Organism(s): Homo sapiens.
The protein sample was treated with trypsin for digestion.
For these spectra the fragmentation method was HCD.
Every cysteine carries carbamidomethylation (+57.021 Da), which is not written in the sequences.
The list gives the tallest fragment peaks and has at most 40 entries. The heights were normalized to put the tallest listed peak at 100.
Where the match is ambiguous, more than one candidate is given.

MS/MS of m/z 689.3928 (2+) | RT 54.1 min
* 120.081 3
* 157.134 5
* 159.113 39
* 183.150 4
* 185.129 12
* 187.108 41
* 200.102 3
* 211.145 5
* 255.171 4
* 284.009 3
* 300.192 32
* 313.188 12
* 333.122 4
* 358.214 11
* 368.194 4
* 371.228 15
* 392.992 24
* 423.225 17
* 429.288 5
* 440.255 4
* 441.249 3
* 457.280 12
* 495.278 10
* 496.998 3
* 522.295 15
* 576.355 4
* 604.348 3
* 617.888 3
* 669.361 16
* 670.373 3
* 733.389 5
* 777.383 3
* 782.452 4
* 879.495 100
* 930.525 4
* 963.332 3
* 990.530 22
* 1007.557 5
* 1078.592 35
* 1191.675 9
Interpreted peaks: 120.08 is imm F | 157.13 is internal IA-CO | 159.11 is a2 | 183.15 is internal PI-CO | 185.13 is internal IA | 187.11 is b2 | 200.10 is internal AQ | 211.15 is internal PI | 300.19 is b3 | 313.19 is internal IAQ | 358.21 is internal PIF | 371.23 is b4 | 423.23 is y3 | 440.26 is y7²⁺ | 457.28 is internal PIFV | 495.28 is y8-H2O²⁺ | 522.30 is y4 | 604.35 is internal PIFVF | 669.36 is y5 | 733.39 is internal PIFVFE | 782.45 is y6 | 879.50 is y7 | 990.53 is y8-NH3 | 1007.56 is y8 | 1078.59 is y9 | 1191.68 is y10
Best hit: SVIAQPIFVFEK
ID confidence: 99%
Mods: none | Theoretical neutral mass: 1376.7704 Da | Precursor error: +0.5 ppm | Matched intensity: 86%